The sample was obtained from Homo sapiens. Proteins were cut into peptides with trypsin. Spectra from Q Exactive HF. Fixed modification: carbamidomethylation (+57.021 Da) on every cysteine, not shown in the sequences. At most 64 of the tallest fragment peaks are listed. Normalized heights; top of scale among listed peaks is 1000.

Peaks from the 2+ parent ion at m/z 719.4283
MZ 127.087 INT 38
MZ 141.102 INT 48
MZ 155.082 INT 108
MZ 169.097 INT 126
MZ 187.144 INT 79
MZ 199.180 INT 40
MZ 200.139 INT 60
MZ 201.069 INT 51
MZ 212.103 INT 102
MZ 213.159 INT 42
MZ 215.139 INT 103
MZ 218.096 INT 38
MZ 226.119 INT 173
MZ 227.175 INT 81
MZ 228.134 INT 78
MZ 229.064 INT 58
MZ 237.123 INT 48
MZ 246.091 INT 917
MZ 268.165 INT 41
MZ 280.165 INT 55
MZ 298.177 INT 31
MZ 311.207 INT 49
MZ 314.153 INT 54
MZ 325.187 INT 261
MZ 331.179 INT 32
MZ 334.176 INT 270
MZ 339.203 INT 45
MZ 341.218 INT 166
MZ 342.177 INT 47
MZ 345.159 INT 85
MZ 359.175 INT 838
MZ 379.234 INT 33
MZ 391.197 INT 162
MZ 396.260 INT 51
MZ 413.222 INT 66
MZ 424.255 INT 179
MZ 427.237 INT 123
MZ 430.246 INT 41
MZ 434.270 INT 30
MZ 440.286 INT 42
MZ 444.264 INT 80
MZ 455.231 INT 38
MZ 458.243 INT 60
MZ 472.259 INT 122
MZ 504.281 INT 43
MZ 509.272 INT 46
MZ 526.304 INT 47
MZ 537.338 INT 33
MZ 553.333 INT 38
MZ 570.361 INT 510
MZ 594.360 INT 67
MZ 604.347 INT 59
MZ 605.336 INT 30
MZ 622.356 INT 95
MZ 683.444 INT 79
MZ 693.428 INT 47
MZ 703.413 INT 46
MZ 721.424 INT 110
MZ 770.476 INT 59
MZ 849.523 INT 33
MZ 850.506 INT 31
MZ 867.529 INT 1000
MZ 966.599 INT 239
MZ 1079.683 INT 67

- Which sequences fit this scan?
  MNLLVPSLPNLVK
Probability: 99%

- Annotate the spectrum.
  199.180 internal LL-CO
200.139 internal NL-CO
212.103 internal PN
213.159 internal LV
218.096 a(2)
227.175 internal LL
228.134 internal NL
229.064 b(2)-NH3
246.091 b(2)
280.165 internal PSL-H2O
298.177 internal PSL
325.187 internal LPN
331.179 a(3)
341.218 internal NLL
359.175 b(3)
424.255 internal PNLV
434.270 y(8)++
440.286 internal NLLV
444.264 a(4)
455.231 b(4)-NH3
472.259 b(4)
509.272 internal PSLPN
553.333 y(5)-NH3
570.361 y(5)
622.356 internal PSLPNL
683.444 y(6)
770.476 y(7)
849.523 y(8)-H2O
850.506 y(8)-NH3
867.529 y(8)
966.599 y(9)
1079.683 y(10)

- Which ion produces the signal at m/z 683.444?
  m/z 683.444: y(6), the last 6 residues (LPNLVK), charge 1+.